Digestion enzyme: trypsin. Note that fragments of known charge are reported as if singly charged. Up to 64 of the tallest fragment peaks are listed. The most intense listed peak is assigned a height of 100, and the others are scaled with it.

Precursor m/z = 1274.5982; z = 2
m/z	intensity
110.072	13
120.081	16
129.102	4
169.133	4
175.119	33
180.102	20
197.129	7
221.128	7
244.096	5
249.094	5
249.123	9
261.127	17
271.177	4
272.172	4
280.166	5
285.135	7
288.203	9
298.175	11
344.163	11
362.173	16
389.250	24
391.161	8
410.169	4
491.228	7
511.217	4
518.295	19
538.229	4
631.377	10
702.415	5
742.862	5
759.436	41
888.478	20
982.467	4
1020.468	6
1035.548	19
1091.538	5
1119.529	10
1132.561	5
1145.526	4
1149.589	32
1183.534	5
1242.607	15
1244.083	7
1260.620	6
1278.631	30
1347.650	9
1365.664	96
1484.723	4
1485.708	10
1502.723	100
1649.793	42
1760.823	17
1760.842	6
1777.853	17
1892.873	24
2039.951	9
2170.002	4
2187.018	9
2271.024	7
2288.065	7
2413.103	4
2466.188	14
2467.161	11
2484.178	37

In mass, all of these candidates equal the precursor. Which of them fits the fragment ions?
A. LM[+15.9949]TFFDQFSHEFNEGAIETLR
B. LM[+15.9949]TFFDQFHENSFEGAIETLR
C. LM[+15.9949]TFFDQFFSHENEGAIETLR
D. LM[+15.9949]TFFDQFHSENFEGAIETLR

LM[+15.9949]TFFDQFHSENFEGAIETLR, choice D. b and y ions matched to peaks: 20 for A, 21 for B, 18 for C and 23 for D.

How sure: firm, 99%
Annotated peaks: y(1) 175.119, y(2) 288.203, y(3) 389.250, y(4) 518.295, y(5) 631.377, y(6) 702.415, y(7) 759.436, y(8) 888.478, y(9) 1035.548, y(10) 1149.589, y(11) 1278.631, y(12) 1365.664, y(13) 1502.723, y(14) 1649.793, y(15) 1777.853, y(16) 1892.873, y(17) 2039.951, y(17)++ 1020.468, y(18) 2187.018, y(19) 2288.065, b(2) 261.127, b(3) 362.173, b(9) 1183.534, y(2)-NH3 271.177, y(10)-NH3 1132.561, y(11)-H2O 1260.620, y(12)-H2O 1347.650, y(13)-H2O 1484.723, y(13)-NH3 1485.708, y(13)-H2O++ 742.862, y(15)-NH3 1760.823, y(18)-NH3 2170.002, y(19)-NH3 2271.024, b(2)-CH4SO 197.129, b(3)-CH4SO 298.175, b(3)-H2O 344.163, b(4)-H2O 491.228, b(8)-CH4SO 982.467, b(9)-CH4SO 1119.529, TF-CO internal 221.128, TF internal 249.123, FH internal 285.135, FDQ internal 391.161, FFD internal 410.169, TFFD internal 511.217, FFDQ internal 538.229, immonium H 110.072, immonium F 120.081